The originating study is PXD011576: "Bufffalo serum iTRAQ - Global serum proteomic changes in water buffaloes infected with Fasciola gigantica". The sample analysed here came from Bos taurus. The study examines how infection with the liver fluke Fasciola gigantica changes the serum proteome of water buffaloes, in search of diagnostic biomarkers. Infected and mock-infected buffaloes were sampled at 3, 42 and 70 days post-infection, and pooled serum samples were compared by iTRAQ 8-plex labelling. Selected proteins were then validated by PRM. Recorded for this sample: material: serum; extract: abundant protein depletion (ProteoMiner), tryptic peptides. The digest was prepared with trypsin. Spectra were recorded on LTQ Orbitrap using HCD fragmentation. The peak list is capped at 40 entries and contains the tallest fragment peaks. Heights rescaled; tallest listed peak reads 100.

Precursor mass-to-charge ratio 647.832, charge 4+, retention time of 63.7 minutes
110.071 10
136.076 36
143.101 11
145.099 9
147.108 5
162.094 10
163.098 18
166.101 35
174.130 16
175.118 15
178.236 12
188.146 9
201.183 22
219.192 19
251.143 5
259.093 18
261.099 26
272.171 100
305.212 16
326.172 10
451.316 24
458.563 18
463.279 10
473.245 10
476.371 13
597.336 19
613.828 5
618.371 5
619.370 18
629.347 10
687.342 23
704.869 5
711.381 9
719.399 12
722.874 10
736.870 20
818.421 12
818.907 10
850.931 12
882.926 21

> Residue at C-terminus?
Residue: arginine (R).

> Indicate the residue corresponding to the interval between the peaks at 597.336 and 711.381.
With a residue mass of 114.043, asparagine (N) matches the gap of 114.045.

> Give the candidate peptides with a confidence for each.
[+304.2054]-EGALHREEM[+15.9949]VYELNPLDPR
Estimated confidence: 99%

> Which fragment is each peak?
110.071 imm(H)
136.076 imm(Y)
175.118 y1
259.093 internal EE
272.171 y2
305.212 intact tag
326.172 internal PLD
458.563 b9+++
463.279 a2
597.336 y5
613.828 b8++
687.342 b9++
711.381 y6
736.870 b10++
818.421 b11++
882.926 b12++

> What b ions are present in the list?
b8, b9, b10, b11 and b12.

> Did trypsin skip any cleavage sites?
Yes; the enzyme missed 1, after R6.